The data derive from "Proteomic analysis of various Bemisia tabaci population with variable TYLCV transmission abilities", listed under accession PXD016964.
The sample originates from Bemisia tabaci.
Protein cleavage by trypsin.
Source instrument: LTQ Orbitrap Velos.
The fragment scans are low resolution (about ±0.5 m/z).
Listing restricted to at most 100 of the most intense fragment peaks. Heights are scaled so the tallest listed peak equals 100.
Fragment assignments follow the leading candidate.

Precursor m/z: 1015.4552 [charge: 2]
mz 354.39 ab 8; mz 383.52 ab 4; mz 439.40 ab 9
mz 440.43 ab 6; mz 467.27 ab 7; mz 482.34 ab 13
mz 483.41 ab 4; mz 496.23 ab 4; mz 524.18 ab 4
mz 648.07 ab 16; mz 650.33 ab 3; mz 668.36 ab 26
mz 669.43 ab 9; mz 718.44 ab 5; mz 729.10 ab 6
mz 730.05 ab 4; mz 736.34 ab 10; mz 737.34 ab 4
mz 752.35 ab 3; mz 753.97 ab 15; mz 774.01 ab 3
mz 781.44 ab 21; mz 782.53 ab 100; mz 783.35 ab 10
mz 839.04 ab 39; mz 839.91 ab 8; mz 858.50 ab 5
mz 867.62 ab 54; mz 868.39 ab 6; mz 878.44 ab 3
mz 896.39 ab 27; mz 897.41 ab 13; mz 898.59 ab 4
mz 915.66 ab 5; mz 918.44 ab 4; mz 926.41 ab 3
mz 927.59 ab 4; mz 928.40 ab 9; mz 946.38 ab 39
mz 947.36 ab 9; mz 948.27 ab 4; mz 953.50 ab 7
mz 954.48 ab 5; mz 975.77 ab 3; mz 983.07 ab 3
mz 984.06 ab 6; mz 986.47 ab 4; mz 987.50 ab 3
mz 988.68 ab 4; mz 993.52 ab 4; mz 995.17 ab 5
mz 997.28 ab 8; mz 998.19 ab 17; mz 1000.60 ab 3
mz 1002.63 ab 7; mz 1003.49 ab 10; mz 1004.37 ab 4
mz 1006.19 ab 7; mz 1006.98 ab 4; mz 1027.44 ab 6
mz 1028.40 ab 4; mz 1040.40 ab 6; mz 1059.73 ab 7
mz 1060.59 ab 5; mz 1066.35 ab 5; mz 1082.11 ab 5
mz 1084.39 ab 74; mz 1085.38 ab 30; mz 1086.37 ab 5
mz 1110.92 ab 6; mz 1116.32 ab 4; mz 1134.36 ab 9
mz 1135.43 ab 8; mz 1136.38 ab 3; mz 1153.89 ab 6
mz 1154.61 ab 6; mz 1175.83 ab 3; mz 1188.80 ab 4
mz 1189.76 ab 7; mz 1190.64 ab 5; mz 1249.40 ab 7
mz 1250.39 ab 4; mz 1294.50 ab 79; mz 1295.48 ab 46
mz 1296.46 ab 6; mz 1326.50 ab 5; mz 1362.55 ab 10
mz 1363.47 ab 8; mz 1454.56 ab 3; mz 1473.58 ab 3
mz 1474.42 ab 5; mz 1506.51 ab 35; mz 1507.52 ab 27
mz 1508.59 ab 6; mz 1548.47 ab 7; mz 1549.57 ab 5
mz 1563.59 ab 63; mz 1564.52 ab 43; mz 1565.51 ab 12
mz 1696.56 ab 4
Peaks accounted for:
- 482.34: y4
- 668.36: y6 +GE
- 781.44: y7 +I
- 896.39: y8 +D
- 1027.44: y9 +M
- 1084.39: y10 +G
- 1294.50: y12 +PL
- 648.07: y12²⁺
- 1506.51: y14 +PD
- 753.97: y14²⁺
- 1563.59: y15 +G
- 782.53: y15²⁺
- 839.04: y16²⁺ +I
- 867.62: y17²⁺ +G
- 467.27: b4
- 524.18: b5 +G
- 736.34: b7 +PD
- 946.38: b9 +PL
- 1003.49: b10 +G
- 1134.36: b11 +M
- 1249.40: b12 +D
- 1362.55: b13 +I
- 1548.47: b15 +GE
- 650.33: y6-H2O
- 878.44: y8-H2O
- 1066.35: y10-H2O
- 928.40: b9-H2O
- 1116.32: b11-H2O
- 496.23: a5
- 483.41: y4 13C
- 669.43: y6 13C
- 737.34: b7 13C
- 897.41: y8 13C
- 947.36: b9 13C
- 1004.37: b10 13C
- 1028.40: y9 13C
- 1085.38: y10 13C
- 1250.39: b12 13C
- 1295.48: y12 13C
- 1363.47: b13 13C
- 1507.52: y14 13C
- 1549.57: b15 13C
- 1564.52: y15 13C
Proposed peptide: C(+45.99)FGIGPDPLGMDIGEFTSK
Estimated probability: 99%
Could also be: n/a
Modifications: methylthio (MMTS) blocking on C1
Molecular formula: C89H136N20O28S3
Calculated monoisotopic mass: 2028.8995 Da
Precursor error: -1.8 ppm
Intensity explained: 75%
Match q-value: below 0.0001
From protein: Phosphoglycolate phosphatase (BEMITA_LOCUS4684, A0A9P0A3B6)
Protein positions: 124-142
Taxon: Bemisia tabaci
Order not fixed by the main ion series: C1-F2, P6-D7, P8-L9, G14-E15, F16-K19